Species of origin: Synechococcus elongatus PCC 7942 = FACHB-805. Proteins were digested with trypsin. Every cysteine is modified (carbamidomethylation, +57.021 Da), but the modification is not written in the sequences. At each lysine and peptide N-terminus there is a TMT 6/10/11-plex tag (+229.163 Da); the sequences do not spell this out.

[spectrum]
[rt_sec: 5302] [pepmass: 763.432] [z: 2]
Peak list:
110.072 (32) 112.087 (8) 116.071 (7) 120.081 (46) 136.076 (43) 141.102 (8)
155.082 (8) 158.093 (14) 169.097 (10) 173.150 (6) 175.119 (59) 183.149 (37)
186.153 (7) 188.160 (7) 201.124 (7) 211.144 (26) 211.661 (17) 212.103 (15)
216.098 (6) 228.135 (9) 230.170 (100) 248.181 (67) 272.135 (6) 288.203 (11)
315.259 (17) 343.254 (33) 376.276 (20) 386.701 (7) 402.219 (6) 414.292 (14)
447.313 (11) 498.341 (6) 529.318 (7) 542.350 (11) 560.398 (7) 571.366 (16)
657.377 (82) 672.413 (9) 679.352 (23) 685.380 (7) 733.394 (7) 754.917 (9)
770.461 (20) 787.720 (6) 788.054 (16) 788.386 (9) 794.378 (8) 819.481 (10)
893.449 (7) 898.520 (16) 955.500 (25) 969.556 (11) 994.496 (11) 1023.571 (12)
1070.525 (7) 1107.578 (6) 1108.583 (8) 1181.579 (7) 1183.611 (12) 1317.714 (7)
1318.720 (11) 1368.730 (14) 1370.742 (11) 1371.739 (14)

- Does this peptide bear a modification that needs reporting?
  Modifications to report: none.

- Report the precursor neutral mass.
  In daltons, 1524.849, from (m/z − 1.00728) × 2.

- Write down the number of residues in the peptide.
  The peptide is 11 residues long.

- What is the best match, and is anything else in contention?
  1. LIDTFFGLSQR 0.99

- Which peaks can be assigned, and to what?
  175.119 (y1), 955.500 (y8), 1070.525 (y9), 1183.611 (y10), 343.254 (b1), 571.366 (b3), 672.413 (b4), 819.481 (b5), 1023.571 (b7), 158.093 (y1-NH3), 315.259 (a1), 754.917 (p-NH3^2), 112.087 (immonium R-NH3), 120.081 (immonium F), 230.170 (whole tag)